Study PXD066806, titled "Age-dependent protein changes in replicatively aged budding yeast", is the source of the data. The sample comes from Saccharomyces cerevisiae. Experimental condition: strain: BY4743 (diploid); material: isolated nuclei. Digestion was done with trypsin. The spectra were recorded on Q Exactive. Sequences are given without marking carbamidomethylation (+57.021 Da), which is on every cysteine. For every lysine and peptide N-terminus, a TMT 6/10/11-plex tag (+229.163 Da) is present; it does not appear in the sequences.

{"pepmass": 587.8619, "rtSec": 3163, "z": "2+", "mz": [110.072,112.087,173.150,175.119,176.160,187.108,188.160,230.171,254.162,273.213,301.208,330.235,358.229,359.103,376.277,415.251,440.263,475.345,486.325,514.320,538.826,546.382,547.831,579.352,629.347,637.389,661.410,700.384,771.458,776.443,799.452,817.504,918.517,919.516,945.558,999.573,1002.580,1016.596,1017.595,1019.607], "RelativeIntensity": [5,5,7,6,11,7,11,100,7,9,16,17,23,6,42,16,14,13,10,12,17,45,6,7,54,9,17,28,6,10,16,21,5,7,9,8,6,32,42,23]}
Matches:
- QGVDAVK [confident, 99%]
Modifications: only the fixed ones
Theoretical neutral mass: 1173.7123 Da
Precursor error: -2.6 ppm
Share of listed intensity explained: 61%
Cleavages seen: 6 of 6
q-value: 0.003
Neutral mass: 1173.709 Da
Specificity: one end was not made by the enzyme
Peak labels: intact tag = 230.171; a1 = 330.235; b1 = 358.229; y1 = 376.277; b2 = 415.251; y2 = 475.345; a3 = 486.325; b3 = 514.320; y3 = 546.382; precursor-NH3++ = 579.352; b4 = 629.347; y4 = 661.410; b5 = 700.384; a6 = 771.458; b6 = 799.452; y6 = 817.504